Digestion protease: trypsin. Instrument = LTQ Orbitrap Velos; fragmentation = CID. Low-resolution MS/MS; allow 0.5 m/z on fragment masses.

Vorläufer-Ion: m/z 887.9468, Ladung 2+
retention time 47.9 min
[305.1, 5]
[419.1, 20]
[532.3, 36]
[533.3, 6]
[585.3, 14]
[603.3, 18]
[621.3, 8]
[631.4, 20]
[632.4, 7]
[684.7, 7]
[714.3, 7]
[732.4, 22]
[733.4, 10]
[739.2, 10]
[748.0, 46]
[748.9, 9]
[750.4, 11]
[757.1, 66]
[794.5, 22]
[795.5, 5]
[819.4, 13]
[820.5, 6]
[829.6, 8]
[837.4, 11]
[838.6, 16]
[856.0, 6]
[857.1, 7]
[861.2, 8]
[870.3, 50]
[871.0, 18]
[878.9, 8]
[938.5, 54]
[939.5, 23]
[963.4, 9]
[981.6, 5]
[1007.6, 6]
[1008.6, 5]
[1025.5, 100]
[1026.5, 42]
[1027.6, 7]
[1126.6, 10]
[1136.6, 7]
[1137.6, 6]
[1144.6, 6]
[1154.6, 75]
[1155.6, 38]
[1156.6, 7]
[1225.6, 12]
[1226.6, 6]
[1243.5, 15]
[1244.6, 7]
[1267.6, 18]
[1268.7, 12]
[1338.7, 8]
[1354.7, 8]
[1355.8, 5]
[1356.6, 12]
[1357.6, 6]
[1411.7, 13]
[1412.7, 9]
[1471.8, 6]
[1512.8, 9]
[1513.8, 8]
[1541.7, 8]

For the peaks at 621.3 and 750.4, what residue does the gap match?
The distance between the peaks is 129.1, which fits the residue mass of glutamate (E), 129.0.

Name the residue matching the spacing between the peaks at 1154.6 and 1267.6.
Difference 113.0, in line with leucine or isoleucine (L/I) (residue mass 113.1).

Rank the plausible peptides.
* VYTGSLESGSYVLNASK - high

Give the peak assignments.
  305.1 y3
  419.1 y4
  532.3 y5
  631.4 y6
  794.5 y7
  938.5 y9
  1025.5 y10
  1154.6 y11
  1267.6 y12
  1354.7 y13
  1411.7 y14
  1512.8 y15
  757.1 y15++
  838.6 y16++
  621.3 b6
  750.4 b7
  837.4 b8
  981.6 b10
  1144.6 b11
  1243.5 b12
  1356.6 b13
  1541.7 b15
  1007.6 y10-H2O
  1136.6 y11-H2O
  748.0 y15-H2O++
  829.6 y16-H2O++
  603.3 b6-H2O
  732.4 b7-H2O
  819.4 b8-H2O
  963.4 b10-H2O
  1126.6 b11-H2O
  1225.6 b12-H2O
  1338.7 b13-H2O
  878.9 parent-H2O++
  533.3 y5 isotope
  632.4 y6 isotope
  733.4 b7-H2O isotope
  795.5 y7 isotope
  820.5 b8-H2O isotope
  939.5 y9 isotope
  1026.5 y10 isotope
  1155.6 y11 isotope
  1226.6 b12-H2O isotope
  1244.6 b12 isotope
  1268.7 y12 isotope
  1355.8 y13 isotope
  1357.6 b13 isotope
  1412.7 y14 isotope

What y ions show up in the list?
y3, y4, y5, y6, y7, y9, y10, y11, y12, y13, y14, y15 and y16.